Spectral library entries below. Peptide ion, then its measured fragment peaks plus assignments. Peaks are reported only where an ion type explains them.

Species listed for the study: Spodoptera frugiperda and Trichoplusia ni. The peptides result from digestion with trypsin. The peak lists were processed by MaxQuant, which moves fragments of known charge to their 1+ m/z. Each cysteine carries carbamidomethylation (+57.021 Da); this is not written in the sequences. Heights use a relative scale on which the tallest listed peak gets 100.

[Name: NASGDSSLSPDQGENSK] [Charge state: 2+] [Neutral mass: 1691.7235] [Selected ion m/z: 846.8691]
mz[129.10]=4 (y1-H2O)
mz[141.07]=10 (int(AS-H2O))
mz[145.06]=4 (int(SG))
mz[147.11]=5 (y1)
mz[158.09]=42 (a2)
mz[159.08]=3 (int(AS))
mz[169.06]=8 (b2-NH3)
mz[186.09]=52 (b2)
mz[203.07]=3 (int(DS))
mz[234.14]=7 (y2)
mz[255.11]=7 (b3-H2O)
mz[256.09]=5 (b3-NH3)
mz[260.09]=13 (int(SGD))
mz[273.12]=8 (b3)
mz[315.13]=3 (int(QGE))
mz[331.12]=4 (int(ENS))
mz[331.16]=4 (y3-NH3)
mz[341.15]=8 (int(PDQ))
mz[347.12]=7 (int(SGDS))
mz[348.19]=17 (y3)
mz[445.17]=5 (b5)
mz[477.23]=5 (y4)
mz[527.21]=7 (int(PDQGE))
mz[532.20]=4 (b6)
mz[534.25]=26 (y5)
mz[641.25]=7 (int(PDQGEN))
mz[644.30]=5 (y6-H2O)
mz[645.28]=21 (y6-NH3)
mz[662.31]=24 (y6)
mz[715.29]=3 (b8-NH3)
mz[777.34]=11 (y7)
mz[856.38]=6 (y8-H2O)
mz[857.37]=14 (y8-NH3)
mz[874.39]=100 (y8)
mz[943.41]=4 (y9-H2O)
mz[944.40]=8 (y9-NH3)
mz[961.42]=68 (y9)
mz[1074.51]=18 (y10)
mz[1161.54]=15 (y11)
mz[1248.57]=15 (y12)
mz[1363.60]=5 (y13)
mz[1420.62]=10 (y14)
mz[1507.65]=5 (y15)
END
Match confidence: firm, 99%

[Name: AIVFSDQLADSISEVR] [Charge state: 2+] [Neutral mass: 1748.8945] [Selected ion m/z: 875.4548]
mz[120.08]=79 (imm(F))
mz[157.13]=59 (a2)
mz[175.12]=43 (y1)
mz[185.13]=100 (b2)
mz[201.12]=13 (int(SI))
mz[217.08]=9 (int(SE))
mz[219.15]=23 (int(VF-CO))
mz[235.11]=9 (int(FS))
mz[244.09]=9 (int(DQ))
mz[247.14]=16 (int(VF))
mz[274.19]=32 (y2)
mz[284.20]=57 (b3)
mz[331.12]=11 (int(SDQ))
mz[473.24]=6 (y4-NH3)
mz[478.20]=8 (int(FSDQ))
mz[490.26]=24 (y4)
mz[603.35]=6 (y5)
mz[690.38]=65 (y6)
mz[805.40]=37 (y7)
mz[858.43]=9 (y8-H2O)
mz[989.53]=37 (y9)
mz[1100.56]=24 (y10-NH3)
mz[1117.59]=33 (y10)
mz[1232.62]=23 (y11)
mz[1302.62]=6 (y12-NH3)
mz[1319.64]=61 (y12)
mz[1466.71]=51 (y13)
mz[1565.78]=9 (y14)
END
Match confidence: firm, 99%

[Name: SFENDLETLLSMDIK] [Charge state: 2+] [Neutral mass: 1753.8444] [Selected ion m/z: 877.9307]
mz[120.08]=35 (imm(F))
mz[129.10]=19 (y1-H2O)
mz[130.09]=15 (y1-NH3)
mz[147.11]=32 (y1)
mz[197.13]=19 (int(TL-H2O))
mz[201.12]=10 (int(LS))
mz[207.11]=100 (a2)
mz[215.14]=5 (int(TL))
mz[227.18]=4 (int(LL))
mz[229.12]=6 (int(DL))
mz[230.08]=5 (int(ND))
mz[235.11]=36 (b2)
mz[260.20]=27 (y2)
mz[277.12]=7 (int(FE))
mz[326.17]=11 (int(LET-H2O))
mz[334.11]=15 (int(SMD))
mz[341.11]=12 (int(END-H2O))
mz[343.16]=6 (int(NDL))
mz[344.18]=5 (int(LET))
mz[359.12]=9 (int(END))
mz[364.15]=7 (b3)
mz[375.22]=10 (y3)
mz[391.16]=4 (int(FEN))
mz[447.19]=10 (int(LSMD))
mz[506.27]=12 (y4)
mz[576.20]=6 (b5-NH3)
mz[593.30]=30 (y5)
mz[706.38]=17 (y6)
mz[819.47]=9 (y7)
mz[920.51]=17 (y8)
mz[1049.56]=17 (y9)
mz[1162.64]=10 (y10)
END
Match confidence: firm, 99%

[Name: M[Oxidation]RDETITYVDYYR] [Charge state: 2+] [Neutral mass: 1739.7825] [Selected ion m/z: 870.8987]
mz[112.09]=5 (imm(R-NH3))
mz[136.08]=38 (imm(Y))
mz[158.09]=8 (y1-NH3)
mz[175.12]=53 (y1)
mz[240.15]=8 (b2-CH4SO)
mz[321.15]=18 (y2-NH3)
mz[338.18]=5 (y2)
mz[378.17]=5 (int(YVD))
mz[484.22]=15 (y3-NH3)
mz[501.25]=100 (y3)
mz[599.24]=4 (y4-NH3)
mz[616.27]=8 (y4)
mz[715.34]=6 (y5)
mz[799.39]=4 (b7-CH4SO)
mz[878.40]=10 (y6)
mz[962.45]=7 (b8-CH4SO)
mz[979.45]=24 (y7)
mz[1092.53]=13 (y8)
mz[1176.55]=57 (y9-NH3)
mz[1193.58]=17 (y9)
mz[1240.55]=11 (b10)
mz[1322.63]=10 (y10)
mz[1339.61]=6 (b11-CH4SO)
mz[1437.65]=18 (y11)
mz[1576.73]=5 (y12-NH3)
mz[1593.75]=14 (y12)
mz[1740.78]=75 (p)
END
Match confidence: firm, 99%

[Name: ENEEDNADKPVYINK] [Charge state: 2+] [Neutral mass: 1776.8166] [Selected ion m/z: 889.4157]
mz[129.10]=68 (y1-H2O)
mz[130.09]=18 (y1-NH3)
mz[136.08]=26 (imm(Y))
mz[147.11]=31 (y1)
mz[169.13]=11 (int(PV-CO))
mz[197.13]=13 (int(PV))
mz[216.10]=7 (a2)
mz[226.08]=39 (b2-H2O)
mz[227.07]=7 (b2-NH3)
mz[241.08]=11 (int(EE-H2O))
mz[243.15]=9 (y2-H2O)
mz[244.09]=30 (b2)
mz[244.13]=31 (y2-NH3)
mz[249.16]=9 (int(YI-CO))
mz[259.09]=8 (int(EE))
mz[261.16]=100 (y2)
mz[277.16]=6 (int(YI))
mz[301.11]=5 (int(DNA))
mz[355.12]=23 (b3-H2O)
mz[356.11]=11 (b3-NH3)
mz[360.19]=35 (int(PVY))
mz[373.14]=13 (b3)
mz[374.24]=30 (y3)
mz[473.28]=12 (int(PVYI))
mz[484.17]=6 (b4-H2O)
mz[488.29]=9 (int(KPVY))
mz[537.30]=31 (y4)
mz[716.40]=14 (y6-NH3)
mz[733.42]=56 (y6)
mz[784.27]=16 (b7-H2O)
mz[861.52]=19 (y7)
mz[976.55]=12 (y8)
mz[1047.58]=5 (y9)
mz[1223.51]=5 (b11-H2O)
mz[1276.65]=10 (y11)
END
Match confidence: firm, 99%